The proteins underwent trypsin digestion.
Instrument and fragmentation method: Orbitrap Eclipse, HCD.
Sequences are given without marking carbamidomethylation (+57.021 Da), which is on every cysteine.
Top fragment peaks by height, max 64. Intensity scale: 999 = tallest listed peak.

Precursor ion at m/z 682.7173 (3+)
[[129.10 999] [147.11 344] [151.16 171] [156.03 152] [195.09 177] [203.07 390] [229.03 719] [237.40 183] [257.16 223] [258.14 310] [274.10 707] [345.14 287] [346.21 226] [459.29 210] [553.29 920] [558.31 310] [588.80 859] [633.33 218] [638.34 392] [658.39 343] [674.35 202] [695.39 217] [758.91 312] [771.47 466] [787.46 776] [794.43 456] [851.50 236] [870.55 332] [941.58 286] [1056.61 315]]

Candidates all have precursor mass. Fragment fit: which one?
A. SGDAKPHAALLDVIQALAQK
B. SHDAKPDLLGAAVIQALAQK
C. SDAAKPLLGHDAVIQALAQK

C, i.e. SDAAKPLLGHDAVIQALAQK. The b and y ions that match come to 10 for A, 12 for B and 18 for C.

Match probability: 99%
Annotation:
  129.10 y1-H2O
  147.11 y1
  195.09 internal GH
  203.07 b2
  257.16 y5-NH3^2
  258.14 y2-NH3
  274.10 b3
  345.14 b4
  346.21 y3
  459.29 y4
  553.29 b11^2
  588.80 b12^2
  638.34 b13^2
  658.39 y6
  758.91 b15^2
  771.47 y7
  787.46 y15^2
  794.43 b16^2
  851.50 y16^2
  870.55 y8
  941.58 y9
  1056.61 y10